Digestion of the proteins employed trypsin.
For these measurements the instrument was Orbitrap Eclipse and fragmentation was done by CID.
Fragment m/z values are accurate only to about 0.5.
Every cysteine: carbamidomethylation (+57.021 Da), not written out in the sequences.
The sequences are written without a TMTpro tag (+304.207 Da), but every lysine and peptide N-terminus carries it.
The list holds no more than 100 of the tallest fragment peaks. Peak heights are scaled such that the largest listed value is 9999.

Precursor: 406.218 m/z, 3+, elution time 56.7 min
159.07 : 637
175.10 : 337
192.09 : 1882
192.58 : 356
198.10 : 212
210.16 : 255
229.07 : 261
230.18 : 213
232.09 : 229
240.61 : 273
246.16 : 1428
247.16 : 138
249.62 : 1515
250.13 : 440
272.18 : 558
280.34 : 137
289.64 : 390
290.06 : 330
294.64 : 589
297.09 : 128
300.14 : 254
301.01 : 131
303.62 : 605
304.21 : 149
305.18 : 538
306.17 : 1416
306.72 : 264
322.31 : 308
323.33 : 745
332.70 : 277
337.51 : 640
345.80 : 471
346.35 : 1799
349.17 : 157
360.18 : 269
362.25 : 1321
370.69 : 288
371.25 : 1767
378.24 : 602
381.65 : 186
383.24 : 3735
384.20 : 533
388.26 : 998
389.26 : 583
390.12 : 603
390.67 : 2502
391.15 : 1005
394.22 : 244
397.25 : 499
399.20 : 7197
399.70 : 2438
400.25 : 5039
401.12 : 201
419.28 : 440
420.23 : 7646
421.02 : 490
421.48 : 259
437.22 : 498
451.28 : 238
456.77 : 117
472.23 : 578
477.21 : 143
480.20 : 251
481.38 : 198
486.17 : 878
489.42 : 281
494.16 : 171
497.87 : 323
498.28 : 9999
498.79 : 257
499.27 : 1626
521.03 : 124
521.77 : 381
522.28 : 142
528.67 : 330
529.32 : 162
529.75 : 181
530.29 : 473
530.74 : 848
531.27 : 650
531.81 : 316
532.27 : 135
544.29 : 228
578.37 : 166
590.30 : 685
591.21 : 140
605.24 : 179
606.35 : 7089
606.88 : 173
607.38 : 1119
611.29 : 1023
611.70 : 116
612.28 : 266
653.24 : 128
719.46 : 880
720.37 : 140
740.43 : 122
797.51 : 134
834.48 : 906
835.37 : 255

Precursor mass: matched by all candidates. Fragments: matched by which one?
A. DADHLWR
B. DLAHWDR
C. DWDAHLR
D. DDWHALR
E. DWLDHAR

(E)
Compare the matched b and y ions: 8 for A, 8 for B, 8 for C, 5 for D and 16 for E.

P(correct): 0.99
Fragment ions:
159.07	imm(W)
175.10	y1
192.09	y3 2+
246.16	y2
249.62	y4 2+
306.17	y5 2+
383.24	y3
384.20	y3 M+1
399.20	y6 2+
420.23	b1
486.17	b5 2+
498.28	y4
521.77	b6 2+
606.35	b2
611.29	y5
719.46	b3
720.37	b3 M+1
834.48	b4
835.37	b4 M+1